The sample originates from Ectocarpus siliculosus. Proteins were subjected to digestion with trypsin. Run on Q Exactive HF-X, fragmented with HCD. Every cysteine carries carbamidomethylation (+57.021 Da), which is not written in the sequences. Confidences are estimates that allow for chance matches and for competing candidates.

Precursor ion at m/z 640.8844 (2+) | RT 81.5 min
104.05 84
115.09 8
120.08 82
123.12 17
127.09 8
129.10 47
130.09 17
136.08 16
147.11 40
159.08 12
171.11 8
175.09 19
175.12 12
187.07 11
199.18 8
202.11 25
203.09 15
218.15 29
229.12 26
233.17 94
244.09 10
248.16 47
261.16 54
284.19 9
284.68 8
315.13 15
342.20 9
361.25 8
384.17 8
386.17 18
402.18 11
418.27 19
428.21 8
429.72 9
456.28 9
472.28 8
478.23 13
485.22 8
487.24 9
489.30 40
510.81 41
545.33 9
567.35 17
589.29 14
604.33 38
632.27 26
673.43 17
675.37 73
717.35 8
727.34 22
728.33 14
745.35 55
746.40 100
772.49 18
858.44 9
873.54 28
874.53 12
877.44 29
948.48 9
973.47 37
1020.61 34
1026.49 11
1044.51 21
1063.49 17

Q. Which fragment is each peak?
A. y1 (147.11) | y2 (218.15) | y5 (545.33) | y6 (673.43) | y7 (772.49) | y8 (873.54) | y9 (1020.61) | y9²⁺ (510.81) | y10²⁺ (567.35) | b2 (261.16) | y1-H2O (129.10) | y1-NH3 (130.09) | a2 (233.17) | int(VKDL) (456.28) | imm(F) (120.08)

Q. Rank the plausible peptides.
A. FLFTVKDLVAK - 99%

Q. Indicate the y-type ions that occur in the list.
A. y1, y2, y5, y6, y7, y8, y9 and y10.

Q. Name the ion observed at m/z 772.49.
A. The ion at m/z 772.49 is y7, corresponding to the last 7 residues (VKDLVAK), charge 1+.

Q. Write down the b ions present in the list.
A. b2.